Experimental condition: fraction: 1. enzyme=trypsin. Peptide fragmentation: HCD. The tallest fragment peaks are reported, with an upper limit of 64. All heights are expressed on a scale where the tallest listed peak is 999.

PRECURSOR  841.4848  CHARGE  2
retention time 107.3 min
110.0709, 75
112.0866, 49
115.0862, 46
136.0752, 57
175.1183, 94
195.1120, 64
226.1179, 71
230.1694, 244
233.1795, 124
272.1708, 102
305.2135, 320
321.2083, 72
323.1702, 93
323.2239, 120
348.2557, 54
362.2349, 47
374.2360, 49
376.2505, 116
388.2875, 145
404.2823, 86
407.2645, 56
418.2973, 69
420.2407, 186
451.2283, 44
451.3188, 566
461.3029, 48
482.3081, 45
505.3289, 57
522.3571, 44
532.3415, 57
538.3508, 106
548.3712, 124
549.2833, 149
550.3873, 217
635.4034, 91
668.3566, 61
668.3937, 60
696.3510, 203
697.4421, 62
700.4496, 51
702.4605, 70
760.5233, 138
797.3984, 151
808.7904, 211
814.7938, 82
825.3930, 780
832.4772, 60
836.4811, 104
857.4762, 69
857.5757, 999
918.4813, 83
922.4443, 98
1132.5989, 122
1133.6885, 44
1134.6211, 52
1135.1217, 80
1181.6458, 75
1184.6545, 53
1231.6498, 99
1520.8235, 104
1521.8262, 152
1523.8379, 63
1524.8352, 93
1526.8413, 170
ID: (tmtpro)-DEFEPPIVK(tmtpro) - secure, 99%
Modified residues: a TMTpro tag on the N-terminus and a TMTpro tag on K9
Calculated mass: 1680.9584 Da
Precursor mass error: -2.0 ppm
Cleavages seen: 7 of 8
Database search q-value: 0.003
Neutral mass: 1680.955 Da
Identified fragments:
ion	m/z
int PP	195.11
intact tag	305.21
int PPIV	407.26
b1	420.24
y1	451.32
b2	549.28
y2	550.39
a3	668.36
b3	696.35
y4	760.52
a4	797.40
b4	825.39
p-18^2	832.48
y5	857.58
b5	922.44
y7	1133.69
b8	1231.65